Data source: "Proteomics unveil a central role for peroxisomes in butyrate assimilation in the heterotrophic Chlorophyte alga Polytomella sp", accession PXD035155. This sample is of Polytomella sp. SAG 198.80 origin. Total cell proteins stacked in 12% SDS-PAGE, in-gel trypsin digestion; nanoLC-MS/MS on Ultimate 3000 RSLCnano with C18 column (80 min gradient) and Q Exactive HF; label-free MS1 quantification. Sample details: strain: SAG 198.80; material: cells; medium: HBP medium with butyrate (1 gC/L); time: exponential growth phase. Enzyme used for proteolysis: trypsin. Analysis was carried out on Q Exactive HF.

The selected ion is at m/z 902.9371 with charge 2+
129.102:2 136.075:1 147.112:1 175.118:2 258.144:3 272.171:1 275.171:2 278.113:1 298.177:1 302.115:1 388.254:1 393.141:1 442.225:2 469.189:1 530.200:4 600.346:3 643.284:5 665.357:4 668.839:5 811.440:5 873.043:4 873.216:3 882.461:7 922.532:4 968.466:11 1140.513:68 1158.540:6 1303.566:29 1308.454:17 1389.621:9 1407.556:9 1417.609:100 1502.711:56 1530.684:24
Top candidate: (-17.03)-QLEDERTLGDYNIQK (near certain)
Theoretical neutral mass: 1803.8639 Da | Error: -2.4 ppm | Matched intensity: 82% | Bonds covered: 7 of 14 | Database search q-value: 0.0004 | Measured neutral mass: 1803.860 Da | Stretches of unproven order: Q1-D4, E5-L8, G9-D10
Assigned peaks:
ion	m/z
y1 +K	147.112
y2 +Q	275.171
y3 +I	388.254
y5 +YN	665.357
y11 2+	668.839
b4	469.189
b8	968.466
b10 +GD	1140.513
b11 +Y	1303.566
b12 +N	1417.609
b13 +I	1530.684
y1-H2O	129.102
y2-NH3	258.144
b11-H2O 2+	643.284
a12	1389.621
a13	1502.711
int(YN)	278.113
Y immonium	136.075